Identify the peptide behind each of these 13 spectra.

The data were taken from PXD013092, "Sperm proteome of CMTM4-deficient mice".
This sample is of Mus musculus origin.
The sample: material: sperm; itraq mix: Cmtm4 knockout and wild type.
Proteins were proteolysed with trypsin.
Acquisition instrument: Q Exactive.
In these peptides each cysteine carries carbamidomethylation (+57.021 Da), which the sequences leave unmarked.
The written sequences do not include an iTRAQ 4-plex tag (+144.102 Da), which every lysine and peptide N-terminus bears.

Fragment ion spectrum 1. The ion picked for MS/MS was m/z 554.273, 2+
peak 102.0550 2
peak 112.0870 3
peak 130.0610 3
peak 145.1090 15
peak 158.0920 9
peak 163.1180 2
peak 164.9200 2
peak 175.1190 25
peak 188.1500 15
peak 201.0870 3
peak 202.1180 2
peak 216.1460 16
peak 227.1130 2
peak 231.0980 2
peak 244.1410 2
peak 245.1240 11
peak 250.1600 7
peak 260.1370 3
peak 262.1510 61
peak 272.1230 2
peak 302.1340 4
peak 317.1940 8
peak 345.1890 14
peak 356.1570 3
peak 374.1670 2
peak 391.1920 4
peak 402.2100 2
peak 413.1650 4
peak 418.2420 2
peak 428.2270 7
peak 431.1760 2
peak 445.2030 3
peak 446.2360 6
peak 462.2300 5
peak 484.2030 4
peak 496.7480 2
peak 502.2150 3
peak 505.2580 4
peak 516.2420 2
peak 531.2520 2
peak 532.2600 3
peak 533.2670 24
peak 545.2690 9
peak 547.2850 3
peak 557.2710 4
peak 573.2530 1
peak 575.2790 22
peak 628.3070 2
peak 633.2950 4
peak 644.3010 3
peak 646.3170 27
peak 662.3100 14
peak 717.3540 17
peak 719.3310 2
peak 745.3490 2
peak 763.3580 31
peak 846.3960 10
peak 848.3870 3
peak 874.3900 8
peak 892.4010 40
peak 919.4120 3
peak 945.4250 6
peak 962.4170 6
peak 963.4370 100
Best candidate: AETEAAESR (prob. 99%)
Chemical formula: C41[13C]3H74N13[15N]O19
Bonds covered: 8 of 8
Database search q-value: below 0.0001
Order not shown by the fragments: none
Ion assignments: E immonium = 102.0550, R-NH3 immonium = 112.0870, tag ion = 145.1090, y1-NH3 = 158.0920, y1 = 175.1190, a1 = 188.1500, internal EA = 201.0870, b1 = 216.1460, internal ET = 231.0980, y2-H2O = 244.1410, y2-NH3 = 245.1240, y2 = 262.1510, internal EAA = 272.1230, internal TEA = 302.1340, a2 = 317.1940, b2 = 345.1890, y3-NH3 = 374.1670, y3 = 391.1920, a3 = 418.2420, b3-H2O = 428.2270, internal ETEA = 431.1760, y4-NH3 = 445.2030, b3 = 446.2360, y4 = 462.2300, y5-NH3 = 516.2420, y5 = 533.2670, p-H2O^2+ = 545.2690, a4 = 547.2850, b4-H2O = 557.2710, b4 = 575.2790, b5-H2O = 628.3070, y6-H2O = 644.3010, b5 = 646.3170, y6 = 662.3100, b6 = 717.3540, y7-H2O = 745.3490, y7 = 763.3580, b7 = 846.3960, y8-H2O = 874.3900, y8 = 892.4010

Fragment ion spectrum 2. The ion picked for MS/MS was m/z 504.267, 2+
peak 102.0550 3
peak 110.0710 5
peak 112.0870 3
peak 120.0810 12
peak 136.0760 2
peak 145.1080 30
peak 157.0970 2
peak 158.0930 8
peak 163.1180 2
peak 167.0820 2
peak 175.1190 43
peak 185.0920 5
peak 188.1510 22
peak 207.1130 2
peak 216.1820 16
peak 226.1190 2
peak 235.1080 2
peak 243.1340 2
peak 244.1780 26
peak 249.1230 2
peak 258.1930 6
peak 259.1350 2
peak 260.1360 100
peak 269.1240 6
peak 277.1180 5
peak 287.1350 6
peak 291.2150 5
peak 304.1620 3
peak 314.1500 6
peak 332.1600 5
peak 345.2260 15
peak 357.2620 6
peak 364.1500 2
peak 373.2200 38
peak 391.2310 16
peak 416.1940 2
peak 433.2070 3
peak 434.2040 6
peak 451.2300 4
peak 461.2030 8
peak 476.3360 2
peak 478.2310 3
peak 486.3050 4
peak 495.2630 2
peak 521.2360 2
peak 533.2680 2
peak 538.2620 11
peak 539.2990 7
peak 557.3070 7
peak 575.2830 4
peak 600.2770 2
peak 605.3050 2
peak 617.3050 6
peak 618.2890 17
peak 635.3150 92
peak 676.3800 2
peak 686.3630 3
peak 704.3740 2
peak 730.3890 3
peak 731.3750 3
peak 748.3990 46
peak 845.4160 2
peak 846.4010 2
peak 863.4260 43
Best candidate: DIPSFER (prob. 99%)
Chemical formula: C42[13C]3H70N11[15N]O14
Bonds covered: 6 of 6
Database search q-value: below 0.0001
Order not shown by the fragments: none
Ion assignments: E immonium = 102.0550, R-NH3 immonium = 112.0870, F immonium = 120.0810, tag ion = 145.1080, internal PS-CO = 157.0970, y1-NH3 = 158.0930, internal PS-H2O = 167.0820, y1 = 175.1190, internal PS = 185.0920, internal SF-CO = 207.1130, internal SF = 235.1080, internal FE-CO = 249.1230, b1 = 260.1360, internal FE = 277.1180, y2-NH3 = 287.1350, y2 = 304.1620, internal PSF-H2O = 314.1500, internal PSF = 332.1600, a2 = 345.2260, internal SFE = 364.1500, b2 = 373.2200, y3-NH3 = 434.2040, y3 = 451.2300, internal PSFE = 461.2030, p-H2O^2+ = 495.2630, y4-NH3 = 521.2360, y4 = 538.2620, b4-H2O = 539.2990, b4 = 557.3070, y5-H2O = 617.3050, y5-NH3 = 618.2890, y5 = 635.3150, a5 = 676.3800, b5-H2O = 686.3630, b5 = 704.3740, y6-H2O = 730.3890, y6-NH3 = 731.3750, y6 = 748.3990

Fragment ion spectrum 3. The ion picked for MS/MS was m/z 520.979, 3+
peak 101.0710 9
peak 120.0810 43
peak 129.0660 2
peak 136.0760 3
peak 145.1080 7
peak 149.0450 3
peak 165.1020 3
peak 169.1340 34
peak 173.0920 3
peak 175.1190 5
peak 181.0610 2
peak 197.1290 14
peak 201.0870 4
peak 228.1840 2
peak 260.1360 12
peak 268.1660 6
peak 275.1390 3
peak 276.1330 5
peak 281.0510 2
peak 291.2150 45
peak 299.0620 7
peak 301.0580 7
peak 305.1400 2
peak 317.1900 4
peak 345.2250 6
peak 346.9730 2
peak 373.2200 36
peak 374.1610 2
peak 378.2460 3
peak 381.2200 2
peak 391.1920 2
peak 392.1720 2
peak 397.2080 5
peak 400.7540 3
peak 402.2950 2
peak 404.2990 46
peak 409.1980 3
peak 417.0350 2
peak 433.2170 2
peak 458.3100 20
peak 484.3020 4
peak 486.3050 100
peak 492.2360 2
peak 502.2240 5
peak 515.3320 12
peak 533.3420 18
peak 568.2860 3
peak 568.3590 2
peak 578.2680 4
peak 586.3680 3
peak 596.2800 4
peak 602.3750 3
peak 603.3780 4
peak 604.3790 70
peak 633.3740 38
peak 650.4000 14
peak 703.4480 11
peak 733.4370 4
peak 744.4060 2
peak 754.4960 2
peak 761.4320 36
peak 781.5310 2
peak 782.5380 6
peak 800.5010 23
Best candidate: DLLFQPVAELK (prob. 99%)
Chemical formula: C68[13C]6H121N15[15N]2O19
Bonds covered: 10 of 10
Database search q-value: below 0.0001
Order not shown by the fragments: none
Ion assignments: Q immonium = 101.0710, F immonium = 120.0810, tag ion = 145.1080, internal PV-CO = 169.1340, internal AE-CO = 173.0920, internal PV = 197.1290, internal AE = 201.0870, b1 = 260.1360, internal PVA = 268.1660, internal FQ = 276.1330, y1 = 291.2150, a2 = 345.2250, b2 = 373.2200, internal PVAE = 397.2080, y6^2+ = 400.7540, y2 = 404.2990, a3 = 458.3100, b3 = 486.3050, y3-H2O = 515.3320, y3 = 533.3420, y4-H2O = 586.3680, y4 = 604.3790, b4 = 633.3740, y5 = 703.4480, a5 = 733.4370, b5-NH3 = 744.4060, b5 = 761.4320, y6 = 800.5010

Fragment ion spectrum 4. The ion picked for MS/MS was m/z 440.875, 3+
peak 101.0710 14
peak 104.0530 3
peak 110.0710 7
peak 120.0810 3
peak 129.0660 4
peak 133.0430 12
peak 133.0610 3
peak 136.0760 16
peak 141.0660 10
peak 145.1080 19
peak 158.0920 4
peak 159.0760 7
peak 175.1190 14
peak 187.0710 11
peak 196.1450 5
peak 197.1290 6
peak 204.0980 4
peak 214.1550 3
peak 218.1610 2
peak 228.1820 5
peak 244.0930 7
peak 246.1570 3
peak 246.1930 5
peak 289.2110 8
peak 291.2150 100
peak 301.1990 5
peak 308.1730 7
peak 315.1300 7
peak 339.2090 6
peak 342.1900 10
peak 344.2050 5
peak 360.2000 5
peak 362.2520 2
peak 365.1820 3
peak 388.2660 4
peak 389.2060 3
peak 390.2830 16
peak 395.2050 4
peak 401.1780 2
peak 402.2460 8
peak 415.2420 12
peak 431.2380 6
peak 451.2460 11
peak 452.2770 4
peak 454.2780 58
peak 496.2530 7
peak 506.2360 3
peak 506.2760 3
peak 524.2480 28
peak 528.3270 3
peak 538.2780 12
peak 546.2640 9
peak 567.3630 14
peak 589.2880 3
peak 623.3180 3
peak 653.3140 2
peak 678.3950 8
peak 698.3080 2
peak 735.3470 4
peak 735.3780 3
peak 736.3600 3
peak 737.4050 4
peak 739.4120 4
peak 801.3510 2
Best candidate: YSEVCSCK (prob. 99%)
Chemical formula: C49[13C]6H89N13[15N]2O18S2
Bonds covered: 7 of 7
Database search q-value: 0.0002
Order not shown by the fragments: none
Ion assignments: C(cam) immonium = 133.0430, Y immonium = 136.0760, tag ion = 145.1080, y1 = 291.2150, b1 = 308.1730, b2 = 395.2050, y2 = 451.2460, a3 = 496.2530, b3-H2O = 506.2360, b3 = 524.2480, y3 = 538.2780, b4 = 623.3180, y4 = 698.3080

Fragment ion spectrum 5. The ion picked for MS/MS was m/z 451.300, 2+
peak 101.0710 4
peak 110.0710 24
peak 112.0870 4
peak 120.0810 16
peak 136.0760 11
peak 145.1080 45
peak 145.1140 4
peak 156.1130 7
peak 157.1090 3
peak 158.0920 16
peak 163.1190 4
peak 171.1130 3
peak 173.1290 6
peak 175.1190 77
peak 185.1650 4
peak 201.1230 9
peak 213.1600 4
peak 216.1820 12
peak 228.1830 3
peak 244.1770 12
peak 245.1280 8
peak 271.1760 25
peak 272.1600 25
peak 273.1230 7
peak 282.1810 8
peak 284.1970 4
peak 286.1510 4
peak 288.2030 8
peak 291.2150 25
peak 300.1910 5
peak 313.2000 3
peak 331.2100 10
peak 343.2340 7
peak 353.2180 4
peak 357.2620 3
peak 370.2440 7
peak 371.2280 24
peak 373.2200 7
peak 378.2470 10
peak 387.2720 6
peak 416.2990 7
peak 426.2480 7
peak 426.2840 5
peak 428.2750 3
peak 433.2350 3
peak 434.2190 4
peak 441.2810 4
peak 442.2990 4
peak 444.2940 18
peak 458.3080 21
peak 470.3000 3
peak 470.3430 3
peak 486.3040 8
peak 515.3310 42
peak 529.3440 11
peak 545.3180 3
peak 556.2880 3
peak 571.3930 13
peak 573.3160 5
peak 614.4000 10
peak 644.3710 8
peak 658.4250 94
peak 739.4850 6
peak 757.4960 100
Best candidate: VSIAVLR (prob. 99%)
Chemical formula: C38[13C]3H76N11[15N]O10
Bonds covered: 6 of 6
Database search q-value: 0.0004
Order not shown by the fragments: none
Ion assignments: R-NH3 immonium = 112.0870, tag ion = 145.1080, y1-H2O = 157.1090, y1-NH3 = 158.0920, internal AV = 171.1130, internal SI-CO = 173.1290, y1 = 175.1190, internal VL-CO = 185.1650, internal SI = 201.1230, internal VL = 213.1600, a1 = 216.1820, b1 = 244.1770, y2-NH3 = 271.1760, internal SIA = 272.1600, internal IAV = 284.1970, y2 = 288.2030, b2-H2O = 313.2000, b2 = 331.2100, y3-NH3 = 370.2440, internal SIAV = 371.2280, y3 = 387.2720, a3 = 416.2990, b3-H2O = 426.2840, y4-NH3 = 441.2810, p-H2O^2+ = 442.2990, b3 = 444.2940, y4 = 458.3080, b4 = 515.3310, y5 = 571.3930, b5 = 614.4000, y6 = 658.4250

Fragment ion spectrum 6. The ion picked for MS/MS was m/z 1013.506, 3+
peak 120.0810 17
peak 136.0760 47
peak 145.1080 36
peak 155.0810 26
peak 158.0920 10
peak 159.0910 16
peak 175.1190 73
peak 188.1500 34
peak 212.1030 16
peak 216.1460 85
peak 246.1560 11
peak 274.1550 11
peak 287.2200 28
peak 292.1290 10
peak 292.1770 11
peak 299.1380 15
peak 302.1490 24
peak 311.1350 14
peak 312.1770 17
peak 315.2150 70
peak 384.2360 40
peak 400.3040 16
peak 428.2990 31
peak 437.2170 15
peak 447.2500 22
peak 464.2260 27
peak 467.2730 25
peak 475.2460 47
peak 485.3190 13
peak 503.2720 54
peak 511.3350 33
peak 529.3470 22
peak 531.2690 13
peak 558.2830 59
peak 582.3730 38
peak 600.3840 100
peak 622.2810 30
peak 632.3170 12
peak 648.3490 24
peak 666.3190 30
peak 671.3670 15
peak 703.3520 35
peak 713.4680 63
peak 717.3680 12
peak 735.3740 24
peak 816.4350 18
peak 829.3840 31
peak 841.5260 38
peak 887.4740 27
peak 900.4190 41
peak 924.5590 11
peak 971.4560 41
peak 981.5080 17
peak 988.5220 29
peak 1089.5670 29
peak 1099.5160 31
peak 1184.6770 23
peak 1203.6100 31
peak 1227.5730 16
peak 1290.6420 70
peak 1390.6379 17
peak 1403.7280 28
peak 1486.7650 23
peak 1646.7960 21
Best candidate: LGLTAIQTQNPGFYYQQAAYYAQER (prob. 99%)
Chemical formula: C136[13C]3H204N35[15N]O41
Bonds covered: 15 of 24
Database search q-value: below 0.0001
Order not shown by the fragments: L1-G2, T8-N10, P11-Y14, Y21-E24
Ion assignments: F immonium = 120.0810, Y immonium = 136.0760, tag ion = 145.1080, internal PG = 155.0810, y1-NH3 = 158.0920, y1 = 175.1190, internal NP = 212.1030, a2 = 287.2200, internal YQ = 292.1290, internal PGF = 302.1490, b2 = 315.2150, a3 = 400.3040, b3 = 428.2990, b4-H2O = 511.3350, b4 = 529.3470, b5-H2O = 582.3730, b5 = 600.3840, y5 = 666.3190, b6 = 713.4680, y6 = 829.3840, b7 = 841.5260, y7 = 900.4190, b8-H2O = 924.5590, y8 = 971.4560, y9 = 1099.5160, b10 = 1184.6770, y10 = 1227.5730, y11 = 1390.6379

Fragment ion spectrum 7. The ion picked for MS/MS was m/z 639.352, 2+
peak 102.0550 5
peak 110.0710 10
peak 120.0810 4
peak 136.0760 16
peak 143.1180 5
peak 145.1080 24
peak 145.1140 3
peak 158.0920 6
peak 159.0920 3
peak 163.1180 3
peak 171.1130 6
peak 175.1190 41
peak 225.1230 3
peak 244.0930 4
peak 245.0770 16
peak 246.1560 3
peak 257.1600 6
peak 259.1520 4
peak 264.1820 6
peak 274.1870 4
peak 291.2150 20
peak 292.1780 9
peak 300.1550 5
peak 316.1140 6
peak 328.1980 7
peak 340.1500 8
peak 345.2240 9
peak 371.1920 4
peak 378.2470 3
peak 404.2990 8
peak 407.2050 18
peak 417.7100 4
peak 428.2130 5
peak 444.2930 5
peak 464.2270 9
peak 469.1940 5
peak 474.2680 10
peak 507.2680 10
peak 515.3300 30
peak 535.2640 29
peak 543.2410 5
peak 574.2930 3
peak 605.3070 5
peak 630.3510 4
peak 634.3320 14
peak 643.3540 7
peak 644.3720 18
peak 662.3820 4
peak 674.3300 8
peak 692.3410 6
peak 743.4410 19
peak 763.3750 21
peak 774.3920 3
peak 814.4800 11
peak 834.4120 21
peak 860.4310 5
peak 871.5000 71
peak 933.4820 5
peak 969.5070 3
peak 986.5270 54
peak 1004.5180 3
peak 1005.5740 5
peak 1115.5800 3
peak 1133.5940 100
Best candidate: FDGAVEAVAVR (prob. 99%)
Chemical formula: C54[13C]3H92N15[15N]O17
Bonds covered: 10 of 10
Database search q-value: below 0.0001
Order not shown by the fragments: none
Ion assignments: E immonium = 102.0550, F immonium = 120.0810, internal AV-CO = 143.1180, tag ion = 145.1080, y1-NH3 = 158.0920, internal AV = 171.1130, y1 = 175.1190, internal DGA = 244.0930, y2-NH3 = 257.1600, a1 = 264.1820, y2 = 274.1870, b1 = 292.1780, internal AVE = 300.1550, y3-NH3 = 328.1980, y3 = 345.2240, internal AVEA = 371.1920, b2 = 407.2050, y4 = 444.2930, b3 = 464.2270, a4 = 507.2680, y5 = 515.3300, b4 = 535.2640, p-H2O^2+ = 630.3510, b5 = 634.3320, y6 = 644.3720, y7 = 743.4410, b6 = 763.3750, y8 = 814.4800, b7 = 834.4120, y9 = 871.5000, b8 = 933.4820, y10-NH3 = 969.5070, y10 = 986.5270, b9 = 1004.5180

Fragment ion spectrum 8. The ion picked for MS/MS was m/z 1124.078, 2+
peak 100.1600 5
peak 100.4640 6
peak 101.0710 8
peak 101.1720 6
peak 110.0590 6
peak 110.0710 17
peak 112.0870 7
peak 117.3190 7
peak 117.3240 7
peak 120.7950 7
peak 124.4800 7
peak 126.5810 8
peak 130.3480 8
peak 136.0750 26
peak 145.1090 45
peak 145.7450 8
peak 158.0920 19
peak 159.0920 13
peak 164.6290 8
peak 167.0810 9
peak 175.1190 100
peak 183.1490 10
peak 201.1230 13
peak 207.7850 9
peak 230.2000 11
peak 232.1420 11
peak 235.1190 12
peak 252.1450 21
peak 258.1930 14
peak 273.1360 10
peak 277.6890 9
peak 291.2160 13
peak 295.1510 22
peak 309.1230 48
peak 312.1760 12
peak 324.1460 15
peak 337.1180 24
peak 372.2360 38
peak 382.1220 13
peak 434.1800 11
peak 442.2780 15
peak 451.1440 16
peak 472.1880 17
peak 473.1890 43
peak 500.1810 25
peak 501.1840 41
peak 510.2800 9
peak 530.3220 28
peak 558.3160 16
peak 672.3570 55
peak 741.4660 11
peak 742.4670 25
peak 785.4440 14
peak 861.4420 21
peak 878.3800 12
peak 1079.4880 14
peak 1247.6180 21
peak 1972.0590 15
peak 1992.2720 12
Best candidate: LNWNLQSGISELSYWHR (prob. 99%)
Chemical formula: C100[13C]3H151N28[15N]O28
Bonds covered: 9 of 16
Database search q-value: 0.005
Order not shown by the fragments: Q6-S7, G8-E11, L12-W15
Ion assignments: Q immonium = 101.0710, H immonium = 110.0710, R-NH3 immonium = 112.0870, Y immonium = 136.0750, tag ion = 145.1090, y1-NH3 = 158.0920, W immonium = 159.0920, y1 = 175.1190, internal IS = 201.1230, a1 = 230.2000, b1 = 258.1930, y2-NH3 = 295.1510, y2 = 312.1760, internal WH = 324.1460, b2 = 372.2360, a3 = 530.3220, b3 = 558.3160, b4 = 672.3570, b5 = 785.4440, y6 = 861.4420, y10 = 1247.6180

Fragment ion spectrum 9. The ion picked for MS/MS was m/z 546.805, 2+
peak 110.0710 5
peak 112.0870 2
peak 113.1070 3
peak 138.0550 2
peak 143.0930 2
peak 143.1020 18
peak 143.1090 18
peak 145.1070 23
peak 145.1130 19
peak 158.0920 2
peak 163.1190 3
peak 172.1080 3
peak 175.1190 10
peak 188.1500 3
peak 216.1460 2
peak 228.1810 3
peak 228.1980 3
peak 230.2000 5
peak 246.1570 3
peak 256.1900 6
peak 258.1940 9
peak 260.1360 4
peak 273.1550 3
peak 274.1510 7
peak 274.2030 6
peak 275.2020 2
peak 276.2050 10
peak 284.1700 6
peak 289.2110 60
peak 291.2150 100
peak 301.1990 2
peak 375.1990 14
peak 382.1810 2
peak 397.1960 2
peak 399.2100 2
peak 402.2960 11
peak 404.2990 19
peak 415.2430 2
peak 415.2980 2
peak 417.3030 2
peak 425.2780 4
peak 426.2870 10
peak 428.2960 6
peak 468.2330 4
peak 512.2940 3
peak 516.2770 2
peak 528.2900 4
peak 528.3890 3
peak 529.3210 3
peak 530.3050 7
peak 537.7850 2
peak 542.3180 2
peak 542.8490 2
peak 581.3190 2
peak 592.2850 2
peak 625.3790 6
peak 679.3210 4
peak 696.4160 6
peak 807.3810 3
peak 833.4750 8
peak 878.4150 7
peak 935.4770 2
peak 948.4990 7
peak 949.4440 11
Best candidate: DHAILHSR (prob. 90%)
Chemical formula: C44[13C]3H77N16[15N]O13
Bonds covered: 6 of 7
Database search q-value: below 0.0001
Order not shown by the fragments: H6-S7
Ion assignments: H immonium = 110.0710, R-NH3 immonium = 112.0870, y1-NH3 = 158.0920, y1 = 175.1190, b1 = 260.1360, y3-NH3 = 382.1810, b2 = 397.1960, y3 = 399.2100, b3 = 468.2330, y4 = 512.2940, b4 = 581.3190, y5 = 625.3790, y6 = 696.4160, y7 = 833.4750

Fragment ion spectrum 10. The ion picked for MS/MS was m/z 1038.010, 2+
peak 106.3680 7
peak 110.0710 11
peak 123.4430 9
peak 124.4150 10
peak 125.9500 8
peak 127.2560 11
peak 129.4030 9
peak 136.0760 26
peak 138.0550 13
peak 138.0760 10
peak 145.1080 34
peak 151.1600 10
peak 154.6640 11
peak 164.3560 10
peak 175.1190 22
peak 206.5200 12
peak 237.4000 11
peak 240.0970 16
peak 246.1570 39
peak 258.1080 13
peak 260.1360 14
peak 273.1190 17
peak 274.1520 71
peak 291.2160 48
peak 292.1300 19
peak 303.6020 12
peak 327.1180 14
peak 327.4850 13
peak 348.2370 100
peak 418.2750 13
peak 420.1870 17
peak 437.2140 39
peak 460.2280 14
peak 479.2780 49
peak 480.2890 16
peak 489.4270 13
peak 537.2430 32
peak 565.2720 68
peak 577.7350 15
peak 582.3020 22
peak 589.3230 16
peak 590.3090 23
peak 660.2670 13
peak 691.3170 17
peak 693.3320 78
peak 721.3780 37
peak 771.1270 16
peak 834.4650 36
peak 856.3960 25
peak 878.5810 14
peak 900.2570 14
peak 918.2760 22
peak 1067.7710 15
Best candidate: EYQQYQQELNQMGK (prob. 99%)
Chemical formula: C84[13C]6H139N23[15N]2O29S
Bonds covered: 10 of 13
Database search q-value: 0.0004
Order not shown by the fragments: Q6-E8, N10-Q11
Ion assignments: Y immonium = 136.0760, tag ion = 145.1080, internal QE-H2O = 240.0970, a1 = 246.1570, internal QE = 258.1080, b1 = 274.1520, y1 = 291.2160, internal YQ = 292.1300, y2 = 348.2370, internal YQQ = 420.1870, b2 = 437.2140, y3 = 479.2780, b3 = 565.2720, y4-H2O = 589.3230, y4-NH3 = 590.3090, b4 = 693.3320, y5 = 721.3780, y6 = 834.4650, b5 = 856.3960

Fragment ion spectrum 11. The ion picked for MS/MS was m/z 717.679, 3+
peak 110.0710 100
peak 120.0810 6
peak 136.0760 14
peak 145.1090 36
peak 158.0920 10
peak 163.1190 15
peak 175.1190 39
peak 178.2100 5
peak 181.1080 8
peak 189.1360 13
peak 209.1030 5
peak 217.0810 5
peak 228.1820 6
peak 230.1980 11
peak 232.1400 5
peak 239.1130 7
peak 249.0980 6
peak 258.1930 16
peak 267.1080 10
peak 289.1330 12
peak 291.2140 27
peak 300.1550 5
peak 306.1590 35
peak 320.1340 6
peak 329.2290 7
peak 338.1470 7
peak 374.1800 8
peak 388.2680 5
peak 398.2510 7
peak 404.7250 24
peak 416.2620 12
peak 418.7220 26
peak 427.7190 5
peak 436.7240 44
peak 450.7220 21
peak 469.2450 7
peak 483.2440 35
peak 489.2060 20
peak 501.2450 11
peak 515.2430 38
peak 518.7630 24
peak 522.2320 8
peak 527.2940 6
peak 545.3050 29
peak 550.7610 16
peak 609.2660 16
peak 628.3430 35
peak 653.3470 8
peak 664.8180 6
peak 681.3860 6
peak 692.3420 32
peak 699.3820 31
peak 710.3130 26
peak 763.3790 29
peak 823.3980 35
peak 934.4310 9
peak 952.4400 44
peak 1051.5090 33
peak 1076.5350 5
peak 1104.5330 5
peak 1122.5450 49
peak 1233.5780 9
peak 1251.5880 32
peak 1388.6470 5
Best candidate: IASEM(ox)AHEAVELTSSEMR (prob. 99%)
Chemical formula: C85[13C]3H147N24[15N]O33S2
Bonds covered: 16 of 17
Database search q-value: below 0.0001
Order not shown by the fragments: S15-E16
Ion assignments: H immonium = 110.0710, tag ion = 145.1090, y1-NH3 = 158.0920, y1 = 175.1190, internal AH-CO = 181.1080, internal AH = 209.1030, internal SE = 217.0810, a1 = 230.1980, internal HE-CO = 239.1130, internal HE-H2O = 249.0980, b1 = 258.1930, internal HE = 267.1080, y2-NH3 = 289.1330, internal EAV = 300.1550, y2 = 306.1590, internal AHE-H2O = 320.1340, b2 = 329.2290, internal AHE = 338.1470, a3 = 388.2680, b3-H2O = 398.2510, b3 = 416.2620, b7^2+ = 450.7220, b8^2+ = 515.2430, y4 = 522.2320, b4-H2O = 527.2940, b4 = 545.3050, b9^2+ = 550.7610, y5 = 609.2660, b5-CH4SO = 628.3430, b11^2+ = 664.8180, b5 = 692.3420, b6-CH4SO = 699.3820, y6 = 710.3130, b6 = 763.3790, y7 = 823.3980, y8-H2O = 934.4310, y8 = 952.4400, y9 = 1051.5090, y10-H2O = 1104.5330, y10 = 1122.5450, y11-H2O = 1233.5780, y11 = 1251.5880, y12 = 1388.6470

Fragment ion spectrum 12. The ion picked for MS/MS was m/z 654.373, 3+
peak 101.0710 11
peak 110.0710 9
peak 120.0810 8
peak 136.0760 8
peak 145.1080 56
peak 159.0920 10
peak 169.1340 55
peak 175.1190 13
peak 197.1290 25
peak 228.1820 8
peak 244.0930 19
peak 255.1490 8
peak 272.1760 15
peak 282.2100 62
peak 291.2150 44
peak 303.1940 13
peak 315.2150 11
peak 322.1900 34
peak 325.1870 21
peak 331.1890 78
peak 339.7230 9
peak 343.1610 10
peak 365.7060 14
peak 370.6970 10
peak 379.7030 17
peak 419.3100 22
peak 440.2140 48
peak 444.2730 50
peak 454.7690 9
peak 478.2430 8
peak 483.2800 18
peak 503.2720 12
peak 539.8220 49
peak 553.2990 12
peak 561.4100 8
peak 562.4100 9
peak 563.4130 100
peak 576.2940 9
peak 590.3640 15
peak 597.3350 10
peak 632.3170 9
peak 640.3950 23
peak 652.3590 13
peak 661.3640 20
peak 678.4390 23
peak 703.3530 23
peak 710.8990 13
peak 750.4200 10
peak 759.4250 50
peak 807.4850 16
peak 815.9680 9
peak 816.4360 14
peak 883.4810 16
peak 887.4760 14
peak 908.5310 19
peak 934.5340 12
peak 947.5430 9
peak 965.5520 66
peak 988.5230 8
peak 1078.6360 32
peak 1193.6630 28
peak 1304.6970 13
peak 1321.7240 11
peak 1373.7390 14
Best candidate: WLPVQDLGTEDKK (prob. 99%)
Chemical formula: C81[13C]9H145N20[15N]3O25
Bonds covered: 12 of 12
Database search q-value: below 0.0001
Order not shown by the fragments: none
Ion assignments: Q immonium = 101.0710, tag ion = 145.1080, W immonium = 159.0920, internal PV-CO = 169.1340, internal PV = 197.1290, internal QD = 244.0930, y2^2+ = 282.2100, y1 = 291.2150, a1 = 303.1940, internal PVQ = 325.1870, b1 = 331.1890, y3^2+ = 339.7230, internal VQD = 343.1610, internal PVQD = 440.2140, b2 = 444.2730, y5^2+ = 454.7690, y6^2+ = 483.2800, y7^2+ = 539.8220, internal PVQDL = 553.2990, y2 = 563.4130, y8^2+ = 597.3350, b4 = 640.3950, y9-H2O^2+ = 652.3590, y9^2+ = 661.3640, y3 = 678.4390, y10^2+ = 710.8990, y11-H2O^2+ = 750.4200, y11^2+ = 759.4250, y4 = 807.4850, y12^2+ = 815.9680, b6 = 883.4810, y5 = 908.5310, y6-H2O = 947.5430, y6 = 965.5520, y7 = 1078.6360, y8 = 1193.6630, y9-NH3 = 1304.6970, y9 = 1321.7240

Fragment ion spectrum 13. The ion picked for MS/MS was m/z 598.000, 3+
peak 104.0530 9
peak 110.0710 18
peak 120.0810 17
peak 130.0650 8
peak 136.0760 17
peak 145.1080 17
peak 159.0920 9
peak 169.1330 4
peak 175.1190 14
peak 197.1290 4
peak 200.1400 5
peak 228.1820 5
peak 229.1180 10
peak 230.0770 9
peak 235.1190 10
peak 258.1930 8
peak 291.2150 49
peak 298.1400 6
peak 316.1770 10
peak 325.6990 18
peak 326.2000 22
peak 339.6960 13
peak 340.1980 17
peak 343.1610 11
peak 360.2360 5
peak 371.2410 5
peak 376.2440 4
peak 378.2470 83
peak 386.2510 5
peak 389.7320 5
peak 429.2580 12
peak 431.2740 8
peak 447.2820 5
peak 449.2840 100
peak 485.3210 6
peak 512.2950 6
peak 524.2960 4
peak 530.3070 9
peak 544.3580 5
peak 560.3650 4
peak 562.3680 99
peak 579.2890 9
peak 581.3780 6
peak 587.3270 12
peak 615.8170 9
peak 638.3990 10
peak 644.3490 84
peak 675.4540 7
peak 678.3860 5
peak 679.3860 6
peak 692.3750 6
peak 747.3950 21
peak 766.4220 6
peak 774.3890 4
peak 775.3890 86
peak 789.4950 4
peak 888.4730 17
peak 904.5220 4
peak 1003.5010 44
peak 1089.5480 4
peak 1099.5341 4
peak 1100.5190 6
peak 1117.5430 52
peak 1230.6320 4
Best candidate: IGNTGGMLDNILASK (prob. 99%)
Chemical formula: C71[13C]6H134N20[15N]2O24S
Bonds covered: 13 of 14
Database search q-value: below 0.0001
Order not shown by the fragments: G2-N3
Ion assignments: M immonium = 104.0530, tag ion = 145.1080, internal LD = 229.1180, internal DN = 230.0770, b1 = 258.1930, y1 = 291.2150, internal LDN = 343.1610, y2-H2O = 360.2360, y2 = 378.2470, b3 = 429.2580, y3-H2O = 431.2740, y3 = 449.2840, b4-H2O = 512.2950, b4 = 530.3070, y4-H2O = 544.3580, y4 = 562.3680, b5 = 587.3270, b6 = 644.3490, y5 = 675.4540, a7 = 747.3950, b7 = 775.3890, y6 = 789.4950, b8 = 888.4730, y7 = 904.5220, b9 = 1003.5010, a10 = 1089.5480, b10-H2O = 1099.5341, b10-NH3 = 1100.5190, b10 = 1117.5430, b11 = 1230.6320